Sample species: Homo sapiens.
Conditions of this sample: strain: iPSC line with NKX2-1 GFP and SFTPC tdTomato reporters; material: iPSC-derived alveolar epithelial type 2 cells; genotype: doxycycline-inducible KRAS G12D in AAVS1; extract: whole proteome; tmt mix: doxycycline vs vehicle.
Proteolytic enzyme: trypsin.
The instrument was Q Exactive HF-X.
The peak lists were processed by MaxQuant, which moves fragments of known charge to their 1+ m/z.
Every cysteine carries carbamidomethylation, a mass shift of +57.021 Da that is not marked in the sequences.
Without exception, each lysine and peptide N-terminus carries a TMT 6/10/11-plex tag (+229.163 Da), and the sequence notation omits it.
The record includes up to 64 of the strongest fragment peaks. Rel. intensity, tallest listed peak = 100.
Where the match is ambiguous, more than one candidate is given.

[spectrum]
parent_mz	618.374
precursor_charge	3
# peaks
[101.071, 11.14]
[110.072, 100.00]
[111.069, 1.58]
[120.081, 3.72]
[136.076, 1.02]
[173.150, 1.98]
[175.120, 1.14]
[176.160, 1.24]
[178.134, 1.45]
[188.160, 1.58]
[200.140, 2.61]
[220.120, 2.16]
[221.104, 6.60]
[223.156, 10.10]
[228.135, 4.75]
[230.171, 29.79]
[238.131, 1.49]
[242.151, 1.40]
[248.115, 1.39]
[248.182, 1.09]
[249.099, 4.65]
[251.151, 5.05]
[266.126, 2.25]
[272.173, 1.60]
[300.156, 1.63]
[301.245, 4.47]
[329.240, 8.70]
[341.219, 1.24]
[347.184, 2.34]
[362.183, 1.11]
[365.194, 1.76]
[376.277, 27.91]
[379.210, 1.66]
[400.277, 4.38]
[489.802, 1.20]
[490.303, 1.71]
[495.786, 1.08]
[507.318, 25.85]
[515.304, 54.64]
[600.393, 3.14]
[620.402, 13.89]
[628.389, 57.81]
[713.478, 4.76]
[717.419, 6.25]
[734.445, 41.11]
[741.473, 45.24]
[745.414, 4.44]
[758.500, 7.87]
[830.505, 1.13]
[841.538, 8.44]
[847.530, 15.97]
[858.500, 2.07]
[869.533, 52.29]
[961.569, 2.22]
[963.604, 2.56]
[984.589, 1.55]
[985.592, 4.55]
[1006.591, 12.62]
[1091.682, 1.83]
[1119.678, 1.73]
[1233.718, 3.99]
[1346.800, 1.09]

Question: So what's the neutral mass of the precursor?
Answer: It is 1852.100 Da, since (m/z − 1.00728) × 3 gives that value.

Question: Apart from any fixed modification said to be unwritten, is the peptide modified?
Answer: None to report.

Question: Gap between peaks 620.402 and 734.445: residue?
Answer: The residue matching the gap of 114.043 is asparagine (N), residue mass 114.043.

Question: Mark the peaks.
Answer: y1 +K at 376.277, y2 +M at 507.318, y3 +L at 620.402, y4 +N at 734.445, y5 +I at 847.530, y6 +H at 984.589, b1 +V at 329.240, b2 +A at 400.277, b3 +D at 515.304, b4 +L at 628.389, b5 +L at 741.473, b6 +Q at 869.533, b7 +H at 1006.591, b8 +I at 1119.678, b9 +N at 1233.718, b10 +L at 1346.800, y4-17 at 717.419, y5-17 at 830.505, a1 at 301.245, a4 at 600.393, a5 at 713.478, a6 at 841.538, a8 at 1091.682, int(IN-28) at 200.140, int(HI-28) at 223.156, int(IN) at 228.135, int(QH-28) at 238.131, int(LQ) at 242.151, int(HI) at 251.151, int(QH) at 266.126, int(ADL) at 300.156, int(INL) at 341.219, int(HIN) at 365.194, int(LQH) at 379.210, imm. Q at 101.071, imm. H at 110.072, whole tag at 230.171

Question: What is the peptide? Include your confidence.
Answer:
- VADLLQHINLMK, confident, 99%

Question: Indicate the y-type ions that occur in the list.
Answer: y1, y2, y3, y4, y5 and y6.

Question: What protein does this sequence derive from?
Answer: Receptor-type tyrosine-protein phosphatase kappa (PTPRK, Q15262), residues 869 to 880.

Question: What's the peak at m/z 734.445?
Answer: Ion: y4. m/z: 734.445. Corresponds to the last 4 residues (NLMK), charge 1+.

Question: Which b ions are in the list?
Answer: b1, b2, b3, b4, b5, b6, b7, b8, b9 and b10.